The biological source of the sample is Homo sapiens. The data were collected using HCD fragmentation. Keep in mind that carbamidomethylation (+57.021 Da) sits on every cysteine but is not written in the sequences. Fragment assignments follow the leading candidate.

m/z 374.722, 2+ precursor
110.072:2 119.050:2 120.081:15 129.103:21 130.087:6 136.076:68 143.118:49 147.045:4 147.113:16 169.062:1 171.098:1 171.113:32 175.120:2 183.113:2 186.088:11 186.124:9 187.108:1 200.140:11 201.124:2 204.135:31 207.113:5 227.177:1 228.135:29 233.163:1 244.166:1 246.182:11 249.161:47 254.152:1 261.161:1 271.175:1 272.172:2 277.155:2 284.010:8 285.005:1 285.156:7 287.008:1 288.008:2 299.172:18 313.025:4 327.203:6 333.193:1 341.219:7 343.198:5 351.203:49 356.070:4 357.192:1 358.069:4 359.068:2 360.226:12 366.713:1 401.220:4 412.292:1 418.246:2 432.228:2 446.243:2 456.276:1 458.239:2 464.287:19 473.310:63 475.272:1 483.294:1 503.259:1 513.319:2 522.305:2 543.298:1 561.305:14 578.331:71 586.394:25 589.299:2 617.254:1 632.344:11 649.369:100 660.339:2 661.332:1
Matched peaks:
147.113,y1 +K
204.135,y2 +G
351.203,y3 +F
464.287,y4 +L
578.331,y5 +N
649.369,y6 +A
171.113,b2 +VA
285.156,b3 +N
129.103,y1-H2O
130.087,y1-NH3
186.124,y2-H2O
187.108,y2-NH3
333.193,y3-H2O
561.305,y5-NH3
632.344,y6-NH3
143.118,a2
186.088,AN internal
200.140,NL-CO internal
228.135,NL internal
233.163,LF-CO internal
261.161,LF internal
299.172,ANL internal
432.228,NLFG internal
446.243,ANLF internal
120.081,F immonium
Putative IDs:
1. VANLFGK - 99%
Modified residues: none
Explained intensity: 62%
Cleavages seen: 6 of 6
Observed mass: 747.429 Da
Order not fixed by the main ion series: none